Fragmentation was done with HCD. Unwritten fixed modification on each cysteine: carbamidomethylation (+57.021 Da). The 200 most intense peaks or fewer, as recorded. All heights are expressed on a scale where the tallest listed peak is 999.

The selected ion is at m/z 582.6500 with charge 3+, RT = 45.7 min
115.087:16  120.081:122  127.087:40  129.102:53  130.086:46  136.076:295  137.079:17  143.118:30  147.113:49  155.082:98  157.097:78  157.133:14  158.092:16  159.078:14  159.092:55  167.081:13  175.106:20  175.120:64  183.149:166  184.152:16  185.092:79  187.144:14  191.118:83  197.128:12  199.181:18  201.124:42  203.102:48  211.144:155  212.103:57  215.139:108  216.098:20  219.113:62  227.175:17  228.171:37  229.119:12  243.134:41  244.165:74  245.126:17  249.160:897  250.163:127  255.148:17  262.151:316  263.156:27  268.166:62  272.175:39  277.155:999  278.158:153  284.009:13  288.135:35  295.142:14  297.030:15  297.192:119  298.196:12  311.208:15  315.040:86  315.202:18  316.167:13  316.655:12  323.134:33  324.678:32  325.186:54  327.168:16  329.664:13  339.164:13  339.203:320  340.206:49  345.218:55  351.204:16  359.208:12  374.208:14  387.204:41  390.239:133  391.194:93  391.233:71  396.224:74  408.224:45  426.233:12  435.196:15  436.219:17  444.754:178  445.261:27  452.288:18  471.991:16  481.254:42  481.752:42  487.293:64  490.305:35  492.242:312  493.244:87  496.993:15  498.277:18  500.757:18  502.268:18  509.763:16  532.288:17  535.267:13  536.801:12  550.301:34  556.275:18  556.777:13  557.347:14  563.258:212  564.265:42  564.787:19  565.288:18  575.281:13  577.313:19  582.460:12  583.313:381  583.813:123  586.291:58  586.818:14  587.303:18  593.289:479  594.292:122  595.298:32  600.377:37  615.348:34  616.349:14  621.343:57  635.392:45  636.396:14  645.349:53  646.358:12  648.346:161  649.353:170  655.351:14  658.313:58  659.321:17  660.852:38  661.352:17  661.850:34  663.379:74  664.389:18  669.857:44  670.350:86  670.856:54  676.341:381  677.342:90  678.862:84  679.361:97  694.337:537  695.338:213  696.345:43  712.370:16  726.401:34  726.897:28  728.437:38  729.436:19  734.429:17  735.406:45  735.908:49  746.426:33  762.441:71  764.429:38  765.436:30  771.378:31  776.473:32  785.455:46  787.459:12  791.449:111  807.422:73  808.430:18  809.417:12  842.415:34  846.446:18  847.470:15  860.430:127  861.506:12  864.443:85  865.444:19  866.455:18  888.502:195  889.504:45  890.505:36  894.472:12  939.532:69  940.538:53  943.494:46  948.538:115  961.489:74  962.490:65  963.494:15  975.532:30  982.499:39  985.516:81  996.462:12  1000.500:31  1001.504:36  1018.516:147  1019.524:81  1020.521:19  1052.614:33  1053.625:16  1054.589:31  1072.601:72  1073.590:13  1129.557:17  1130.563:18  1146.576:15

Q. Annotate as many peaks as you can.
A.
m/z 127.09: int. GP-CO
m/z 136.08: Imm-Y
m/z 137.08: Imm-Y isotope
m/z 155.08: int. GP
m/z 158.09: y1-NH3
m/z 175.11: int. TT-CO
m/z 175.12: y1
m/z 183.15: int. IP-CO
m/z 184.15: int. IP-CO isotope
m/z 185.09: int. TT-H2O
m/z 187.14: int. LT-CO
m/z 197.13: int. LT-H2O
m/z 199.18: int. II-CO
m/z 203.10: int. TT
m/z 211.14: int. IP
m/z 212.10: int. GPG
m/z 215.14: int. LT
m/z 227.18: int. II
m/z 245.13: y2-NH3
m/z 249.16: a2
m/z 250.16: a2 isotope
m/z 262.15: y2
m/z 263.16: y2 isotope
m/z 268.17: int. PGL
m/z 277.16: b2
m/z 278.16: b2 isotope
m/z 325.19: int. GPGL
m/z 339.20: int. PLQ
m/z 340.21: int. PLQ isotope
m/z 390.24: b3
m/z 391.19: y3
m/z 396.22: int. PLQG
m/z 452.29: int. IPLQ
m/z 481.25: y9++
m/z 481.75: y9++ isotope
m/z 487.29: b4
m/z 492.24: y4
m/z 493.24: y4 isotope
m/z 500.76: y10-H2O++
m/z 509.76: y10++
m/z 550.30: int. PLQGPG
m/z 564.79: y11-H2O++
m/z 565.29: y11-H2O++ isotope
m/z 575.28: y5-H2O
m/z 593.29: y5
m/z 594.29: y5 isotope
m/z 595.30: y5 2nd isotope
m/z 600.38: b5
m/z 669.86: y13-H2O++
m/z 670.35: y13-NH3++
m/z 670.86: y13-NH3++ isotope
m/z 678.86: y13++
m/z 679.36: y13++ isotope
m/z 694.34: y6
m/z 695.34: y6 isotope
m/z 696.35: y6 2nd isotope
m/z 726.40: y14-H2O++
m/z 726.90: y14-H2O++ isotope
m/z 728.44: b6
m/z 729.44: b6 isotope
m/z 735.41: y14++
m/z 735.91: y14++ isotope
m/z 785.46: b7
m/z 807.42: y7
m/z 808.43: y7 isotope
m/z 864.44: y8
m/z 865.44: y8 isotope
m/z 866.46: y8 2nd isotope
m/z 939.53: b9
m/z 940.54: b9 isotope
m/z 943.49: y9-H2O
m/z 961.49: y9
m/z 962.49: y9 isotope
m/z 963.49: y9 2nd isotope
m/z 1000.50: y10-H2O
m/z 1001.50: y10-H2O isotope
m/z 1018.52: y10
m/z 1019.52: y10 isotope
m/z 1020.52: y10 2nd isotope
m/z 1052.61: b10
m/z 1053.63: b10 isotope
m/z 1129.56: y11-NH3
m/z 1130.56: y11-NH3 isotope
m/z 1146.58: y11

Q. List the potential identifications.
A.
1. YIIPLQGPGLTTTESR 99%